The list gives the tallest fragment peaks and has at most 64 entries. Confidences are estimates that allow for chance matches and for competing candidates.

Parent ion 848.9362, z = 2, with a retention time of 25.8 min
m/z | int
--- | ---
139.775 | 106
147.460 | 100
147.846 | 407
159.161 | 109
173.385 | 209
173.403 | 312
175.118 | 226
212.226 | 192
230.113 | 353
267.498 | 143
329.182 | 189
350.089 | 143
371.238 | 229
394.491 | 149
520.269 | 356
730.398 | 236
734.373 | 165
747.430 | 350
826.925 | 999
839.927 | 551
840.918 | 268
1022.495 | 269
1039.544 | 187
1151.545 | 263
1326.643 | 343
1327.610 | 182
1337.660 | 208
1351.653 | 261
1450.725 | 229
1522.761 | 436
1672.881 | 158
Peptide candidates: {"TQVTVEYEGYRPVR": "90%"}
Mods: none
Error: -0.1 ppm
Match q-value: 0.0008
Protein: S-adenosylmethionine synthase (metK, A0A0D8FST6)
Position in protein: 176-189
Annotated peaks: 175.118 y1, 371.238 y3, 747.430 y6, 1039.544 y8, 520.269 y8(2+), 734.373 y12(2+), 230.113 b2, 329.182 b3, 1326.643 b11, 1522.761 b13, 730.398 y6-17, 1022.495 y8-17, 1151.545 y9-17, 1351.653 y11-17, 1450.725 y12-17, 839.927 prec-18(2+)

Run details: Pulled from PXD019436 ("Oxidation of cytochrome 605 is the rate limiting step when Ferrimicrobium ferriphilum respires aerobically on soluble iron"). The biological source of the sample is Ferrimicrobium acidiphilum DSM 19497. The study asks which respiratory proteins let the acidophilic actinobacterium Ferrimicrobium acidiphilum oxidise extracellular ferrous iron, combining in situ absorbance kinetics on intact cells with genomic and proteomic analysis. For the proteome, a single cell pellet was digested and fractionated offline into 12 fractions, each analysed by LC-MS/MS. Sample details: run type: fraction series; strain: DSM 19497; material: cells; fraction: basic reverse phase fraction 07. The proteins had been digested by trypsin. MS2 spectra: HCD, acquired on Orbitrap Fusion.